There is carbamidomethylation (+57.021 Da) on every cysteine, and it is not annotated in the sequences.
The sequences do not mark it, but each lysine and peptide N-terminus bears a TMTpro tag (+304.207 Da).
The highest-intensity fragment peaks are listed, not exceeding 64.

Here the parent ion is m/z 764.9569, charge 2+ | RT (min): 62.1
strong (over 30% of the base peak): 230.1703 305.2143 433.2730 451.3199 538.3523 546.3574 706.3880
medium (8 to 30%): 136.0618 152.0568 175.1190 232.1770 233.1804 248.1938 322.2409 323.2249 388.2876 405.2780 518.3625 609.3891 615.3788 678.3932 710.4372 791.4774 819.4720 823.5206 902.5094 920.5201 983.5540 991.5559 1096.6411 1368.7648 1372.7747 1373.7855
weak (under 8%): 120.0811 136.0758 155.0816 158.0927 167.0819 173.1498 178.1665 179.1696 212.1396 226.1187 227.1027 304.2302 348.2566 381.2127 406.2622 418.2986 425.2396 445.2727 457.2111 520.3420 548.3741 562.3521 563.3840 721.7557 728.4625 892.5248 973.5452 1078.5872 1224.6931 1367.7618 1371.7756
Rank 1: QLCLTASK (near certain, 99%)
PTMs: only the fixed ones
Molecular formula: C54[13C]14H119N13[15N]4O19S
Share of listed intensity explained: 60%
Backbone bonds with an ion: 7 of 7
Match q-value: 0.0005
Precursor neutral mass: 1527.899 Da
Stretches of unproven order: none
Matched peaks: 305.21 intact tag; 405.28 a1; 433.27 b1; 451.32 y1; 518.36 a2; 520.34 y2-H2O; 538.35 y2; 546.36 b2; 609.39 y3; 678.39 a3; 706.39 b3; 710.44 y4; 791.48 a4; 819.47 b4; 823.52 y5; 892.52 a5; 902.51 b5-H2O; 920.52 b5; 973.55 b6-H2O; 983.55 y6; 991.56 b6; 1078.59 b7; 1096.64 y7

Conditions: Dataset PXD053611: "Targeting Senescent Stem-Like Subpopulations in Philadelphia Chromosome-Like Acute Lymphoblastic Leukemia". Biological source: Mus musculus. Sample details: run type: fraction series; material: leukemia cells from xenograft; health: CRLF2-rearranged Ph-like B-cell acute lymphoblastic leukemia; treatment: ruxolitinib in vivo; extract: TiO2 phosphopeptide enrichment; mixed channels: ruxolitinib 0, 3, 7, 28, 56 days in two xenograft models; fraction: 15. The enzyme used for digestion was trypsin. Mass spectrometer Q Exactive HF, fragmentation HCD.